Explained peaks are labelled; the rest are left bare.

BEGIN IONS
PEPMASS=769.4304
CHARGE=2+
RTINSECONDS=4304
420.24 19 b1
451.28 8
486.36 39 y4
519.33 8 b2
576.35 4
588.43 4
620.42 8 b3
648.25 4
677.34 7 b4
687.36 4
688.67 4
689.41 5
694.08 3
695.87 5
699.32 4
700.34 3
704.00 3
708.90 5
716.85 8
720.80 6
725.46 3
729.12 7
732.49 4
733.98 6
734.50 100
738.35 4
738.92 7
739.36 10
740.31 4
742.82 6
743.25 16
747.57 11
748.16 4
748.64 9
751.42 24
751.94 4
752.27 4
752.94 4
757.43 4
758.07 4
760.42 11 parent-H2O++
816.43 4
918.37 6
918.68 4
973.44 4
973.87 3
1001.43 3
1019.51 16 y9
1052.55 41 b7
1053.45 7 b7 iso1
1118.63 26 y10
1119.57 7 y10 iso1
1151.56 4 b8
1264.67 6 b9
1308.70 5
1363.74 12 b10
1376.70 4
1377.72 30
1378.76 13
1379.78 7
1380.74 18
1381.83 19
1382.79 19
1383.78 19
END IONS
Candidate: [TMTpro]-DVTGPYDVIVR
Confidence in the match: 99%
Elemental formula: C63[13C]7H113N15[15N]2O21
Precursor error: -0.7 ppm
Explained intensity: 31%
Cleavages seen: 8 of 10
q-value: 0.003
Specificity: one end was not made by the enzyme

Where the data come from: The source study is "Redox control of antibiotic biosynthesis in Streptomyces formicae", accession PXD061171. Species of origin: Streptomyces formicae. Sample details: material: whole-cell biomass; medium: SFM agar; time: 5 days growth. The peptides come from proteins digested with trypsin. Run on Orbitrap Eclipse, fragmented with CID. The fragment scans are low resolution (about ±0.5 m/z).